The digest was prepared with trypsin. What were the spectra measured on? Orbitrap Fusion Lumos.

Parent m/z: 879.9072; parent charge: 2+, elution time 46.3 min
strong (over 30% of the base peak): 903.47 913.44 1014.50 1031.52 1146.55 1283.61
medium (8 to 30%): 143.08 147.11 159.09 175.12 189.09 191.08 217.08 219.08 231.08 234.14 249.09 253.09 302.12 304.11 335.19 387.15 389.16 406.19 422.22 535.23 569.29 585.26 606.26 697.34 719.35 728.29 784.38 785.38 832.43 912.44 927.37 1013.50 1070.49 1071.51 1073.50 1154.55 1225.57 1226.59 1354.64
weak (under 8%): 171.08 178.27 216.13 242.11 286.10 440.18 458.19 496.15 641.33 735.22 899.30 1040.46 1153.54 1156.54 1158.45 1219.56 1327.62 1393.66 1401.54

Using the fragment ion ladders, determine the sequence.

For precursor m/z 879.9072 and charge 2+: neutral mass 1757.800 Da.

y series | from C-terminus | start H2O + H+ (19.018):
y1 175.12: +156.10 = R
y3 406.19: +231.07 = a gap consistent with A + C(+57.02)
y4 535.23: +129.04 = E
y5 606.26: +71.03 = A
y6 719.35: +113.09 = L/I
y7 832.43: +113.08 = L/I
y8 903.47: +71.04 = A
y9 1031.52: +128.05 = Q
y10 1146.55: +115.03 = D
y11 1283.61: +137.06 = H
y12 1354.64: +71.03 = A
Difference between MH+ and the last y ion: 404.17 = a gap, not read here

The b-ion series, read from the N-terminus, with a start of 1.007 (one proton):
b2 217.08: +216.07 = a gap consistent with D + T, or E + S
b3 304.11: +87.03 = S
b? 728.29: +424.18 = a gap, not read here
b? 927.37: +199.08 = a gap consistent with A + Q
b? 1040.46: +113.09 = L/I
b? 1153.54: +113.08 = L/I

b 304.11 plus y 1354.64 differs from the neutral mass plus two protons by 101.06 = T

From these steps alone: (216.07 Da)STAHDQALLAE(231.07 Da)R. L is written for L/I.

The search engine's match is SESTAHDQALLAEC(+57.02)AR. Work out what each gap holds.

Gap 216.07 -> SE (216.075)
Gap 231.07 -> C(+57.02)A (231.068)
Total: 1757.800 Da calculated, 1757.800 Da from the precursor.

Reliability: 99%
Identified fragments: y1 (175.12); y3 (406.19); y4 (535.23); y5 (606.26); y6 (719.35); y7 (832.43); y8 (903.47); y9 (1031.52); y10 (1146.55); y11 (1283.61); y12 (1354.64); b2 (217.08); b3 (304.11); b7 (728.29); b9 (927.37); b10 (1040.46); b11 (1153.54); y3-NH3 (389.16); y9-NH3 (1014.50); b3-H2O (286.10); b4-H2O (387.15); b5-H2O (458.19); a2 (189.09); int HD (253.09)